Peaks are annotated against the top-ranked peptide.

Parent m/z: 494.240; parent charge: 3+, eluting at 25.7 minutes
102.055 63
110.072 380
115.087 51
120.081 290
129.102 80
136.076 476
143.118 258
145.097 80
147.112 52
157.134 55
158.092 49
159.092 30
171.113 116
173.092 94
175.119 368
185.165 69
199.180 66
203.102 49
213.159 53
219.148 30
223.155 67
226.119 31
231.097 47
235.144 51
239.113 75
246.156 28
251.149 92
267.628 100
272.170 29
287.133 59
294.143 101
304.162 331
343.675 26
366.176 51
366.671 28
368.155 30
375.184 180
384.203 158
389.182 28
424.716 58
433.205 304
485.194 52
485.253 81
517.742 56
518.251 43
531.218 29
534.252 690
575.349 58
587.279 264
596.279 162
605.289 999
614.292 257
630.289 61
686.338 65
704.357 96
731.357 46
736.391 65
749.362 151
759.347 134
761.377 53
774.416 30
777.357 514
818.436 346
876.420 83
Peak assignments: 175.119 = y1, 304.162 = y2, 433.205 = y3, 534.252 = y4, 267.628 = y4^2, 605.289 = y5, 704.357 = y6, 384.203 = b3, 485.253 = b4, 614.292 = b5, 777.357 = b6, 389.182 = b6^2, 876.420 = b7, 158.092 = y1-17, 287.133 = y2-17, 587.279 = y5-18, 294.143 = y5-18^2, 343.675 = y6-18^2, 596.279 = b5-18, 759.347 = b6-18, 219.148 = a2, 749.362 = a6, 143.118 = int. VA-28, 145.097 = int. AT-28, 171.113 = int. VA, 173.092 = int. AT, 203.102 = int. TE-28, 231.097 = int. TE, 239.113 = int. HT, 368.155 = int. HTE, 531.218 = int. HTEY, 102.055 = Imm-E, 110.072 = Imm-H, 120.081 = Imm-F, 136.076 = Imm-Y
Suggested sequence: FVHTEYVATEER
Match confidence: 0.99
Competing matches: none
PTMs: none | Elemental formula: C66H97N17O22 | Calculated monoisotopic mass: 1479.6994 Da | Bond coverage: 9 of 11 | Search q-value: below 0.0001 | Protein's organism: Paracoccus denitrificans | Order not shown by the fragments: F1-H3

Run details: This sample is of Paracoccus denitrificans SD1 origin. Sample details: material: cells. Digestion protease: trypsin. Note that the data were acquired on Orbitrap Exploris 480 with HCD fragmentation.